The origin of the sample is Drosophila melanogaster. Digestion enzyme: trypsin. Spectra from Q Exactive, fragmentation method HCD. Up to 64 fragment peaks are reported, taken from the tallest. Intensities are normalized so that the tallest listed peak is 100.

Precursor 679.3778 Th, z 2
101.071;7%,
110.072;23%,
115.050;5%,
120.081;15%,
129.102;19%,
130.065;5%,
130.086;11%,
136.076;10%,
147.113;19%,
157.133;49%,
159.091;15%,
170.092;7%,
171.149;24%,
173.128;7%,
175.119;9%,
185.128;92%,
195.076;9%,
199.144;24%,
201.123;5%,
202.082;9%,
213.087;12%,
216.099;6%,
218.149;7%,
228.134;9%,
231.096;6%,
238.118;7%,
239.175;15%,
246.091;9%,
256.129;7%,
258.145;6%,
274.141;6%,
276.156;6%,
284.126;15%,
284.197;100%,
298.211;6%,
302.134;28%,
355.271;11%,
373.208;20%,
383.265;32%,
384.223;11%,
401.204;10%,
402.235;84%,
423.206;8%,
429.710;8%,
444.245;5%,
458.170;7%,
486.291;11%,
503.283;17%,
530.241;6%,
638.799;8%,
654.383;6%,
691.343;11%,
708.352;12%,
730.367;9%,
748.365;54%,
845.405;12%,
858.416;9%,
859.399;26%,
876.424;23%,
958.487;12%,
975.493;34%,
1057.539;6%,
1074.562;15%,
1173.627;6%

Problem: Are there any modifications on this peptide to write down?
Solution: No modifications to list.

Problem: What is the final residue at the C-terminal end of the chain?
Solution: It is lysine (K).

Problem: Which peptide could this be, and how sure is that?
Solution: AIVVVQGGMTPSAK [high]

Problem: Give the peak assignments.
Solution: 147.113 y1 +K, 218.149 y2 +A, 402.235 y4 +PS, 503.283 y5 +T, 691.343 y7 +GM, 748.365 y8 +G, 876.424 y9 +Q, 975.493 y10 +V, 1074.562 y11 +V, 1173.627 y12 +V, 185.128 b2 +AI, 284.197 b3 +V, 383.265 b4 +V, 129.102 y1-H2O, 130.086 y1-NH3, 201.123 y2-NH3, 384.223 y4-H2O, 858.416 y9-H2O, 859.399 y9-NH3, 429.710 y9-H2O++, 1057.539 y11-NH3, 157.133 a2, 355.271 a4, 115.050 internal-GG, 171.149 internal-VV-CO, 199.144 internal-VV, 228.134 internal-VQ, 238.118 internal-PSA-H2O, 246.091 internal-GGM, 256.129 internal-PSA, 298.211 internal-VVV, 101.071 Imm-Q

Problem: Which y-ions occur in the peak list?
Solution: y1, y2, y4, y5, y7, y8, y9, y10, y11 and y12.

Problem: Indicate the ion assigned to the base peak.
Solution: Identity of m/z 284.197: b3 - the first 3 residues (AIV), charge 1+.